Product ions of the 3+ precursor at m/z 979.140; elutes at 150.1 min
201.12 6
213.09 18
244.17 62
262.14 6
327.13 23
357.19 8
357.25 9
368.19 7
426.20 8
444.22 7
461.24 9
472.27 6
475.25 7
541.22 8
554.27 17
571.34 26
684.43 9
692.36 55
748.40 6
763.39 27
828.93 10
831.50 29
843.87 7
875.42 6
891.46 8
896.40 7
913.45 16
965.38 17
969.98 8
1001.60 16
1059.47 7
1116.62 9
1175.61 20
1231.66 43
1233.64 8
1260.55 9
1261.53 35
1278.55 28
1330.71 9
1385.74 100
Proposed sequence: QGKPQSATDYSDPDNVDDGLFIVDIPK at M+1, fairly confident, 90%
PTMs: none; Molecular formula: C128H196N32O47; Monoisotopic mass: 2933.3931 Da; Bonds covered: 12 of 26; Protein's organism: Homo sapiens; Observed mass: 2934.398 Da (M+1 peak); Stretches of unproven order: Q1-D9, Y10-D12, P13-N15, G19-L20, P26-K27
Annotated peaks: y2 244.17, y3 357.25, y4 472.27, y5 571.34, y6 684.43, y7 831.50, y9 1001.60, y10 1116.62, y11 1231.66, y12 1330.71, y15++ 828.93, b9 913.45, b12 1278.55, b9-NH3 896.40, b10-NH3 1059.47, b12-H2O 1260.55, b12-NH3 1261.53, b16-NH3++ 843.87, int. DP 213.09, int. PDN 327.13, int. PDNV 426.20, int. FIVD 475.25, int. PDNVD 541.22

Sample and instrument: Source species: Homo sapiens. Sample details: material: cultured cells; medium: RPMI 1640 with 10% fetal calf serum. Proteins were subjected to digestion with trypsin. Which fragmentation method? HCD.